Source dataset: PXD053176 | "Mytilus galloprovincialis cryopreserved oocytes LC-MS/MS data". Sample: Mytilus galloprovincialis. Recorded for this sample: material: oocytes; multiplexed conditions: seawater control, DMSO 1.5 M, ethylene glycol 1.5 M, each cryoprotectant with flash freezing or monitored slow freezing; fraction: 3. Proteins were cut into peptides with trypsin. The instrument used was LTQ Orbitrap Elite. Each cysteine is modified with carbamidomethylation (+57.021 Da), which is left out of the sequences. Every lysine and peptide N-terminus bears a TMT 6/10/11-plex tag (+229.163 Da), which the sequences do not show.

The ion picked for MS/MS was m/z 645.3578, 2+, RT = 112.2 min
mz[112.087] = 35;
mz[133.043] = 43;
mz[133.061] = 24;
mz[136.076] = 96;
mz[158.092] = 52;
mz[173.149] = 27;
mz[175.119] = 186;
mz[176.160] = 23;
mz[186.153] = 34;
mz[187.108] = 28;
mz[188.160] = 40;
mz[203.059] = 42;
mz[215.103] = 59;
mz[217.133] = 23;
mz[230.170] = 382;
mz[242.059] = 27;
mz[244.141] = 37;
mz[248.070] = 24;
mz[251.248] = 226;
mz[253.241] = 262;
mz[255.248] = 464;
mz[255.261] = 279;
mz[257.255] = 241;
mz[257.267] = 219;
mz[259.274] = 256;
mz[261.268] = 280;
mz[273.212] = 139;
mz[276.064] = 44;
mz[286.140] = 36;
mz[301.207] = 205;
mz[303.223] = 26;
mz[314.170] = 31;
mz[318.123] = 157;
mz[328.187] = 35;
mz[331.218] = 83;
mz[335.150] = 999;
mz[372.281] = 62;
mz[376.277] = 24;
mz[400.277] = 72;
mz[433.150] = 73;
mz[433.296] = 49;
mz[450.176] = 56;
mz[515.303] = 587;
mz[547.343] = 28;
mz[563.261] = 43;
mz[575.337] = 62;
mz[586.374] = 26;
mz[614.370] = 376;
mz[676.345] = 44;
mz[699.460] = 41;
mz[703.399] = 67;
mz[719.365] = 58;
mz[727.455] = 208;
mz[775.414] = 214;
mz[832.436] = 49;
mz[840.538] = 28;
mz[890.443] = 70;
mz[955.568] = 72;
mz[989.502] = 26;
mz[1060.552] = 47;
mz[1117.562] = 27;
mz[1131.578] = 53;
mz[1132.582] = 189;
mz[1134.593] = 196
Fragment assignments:
m/z 175.119: y1 +R
m/z 335.150: y2 +C
m/z 450.176: y3 +D
m/z 563.261: y4 +I
m/z 676.345: y5 +L
m/z 775.414: y6 +V
m/z 890.443: y7 +D
m/z 989.502: y8 +V
m/z 301.207: b1 +A
m/z 400.277: b2 +V
m/z 515.303: b3 +D
m/z 614.370: b4 +V
m/z 727.455: b5 +L
m/z 840.538: b6 +I
m/z 955.568: b7 +D
m/z 158.092: y1-NH3
m/z 318.123: y2-NH3
m/z 433.150: y3-NH3
m/z 273.212: a1
m/z 372.281: a2
m/z 586.374: a4
m/z 699.460: a5
m/z 187.108: internal-VD-CO
m/z 215.103: internal-VD
m/z 248.070: internal-DC-CO
m/z 276.064: internal-DC
m/z 314.170: internal-VDV
m/z 328.187: internal-DVL
m/z 112.087: immonium R-NH3
m/z 133.043: immonium C(cam)
m/z 230.170: tag ion
Hits:
  AVDVLIDCR, 0.99
Modifications: only the fixed ones
Backbone bonds with an ion: 8 of 8
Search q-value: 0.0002
From protein: Uncharacterized protein (MGAL_10B086888, A0A8B6FUE4)
Location: 50-58
Taxon: Mytilus galloprovincialis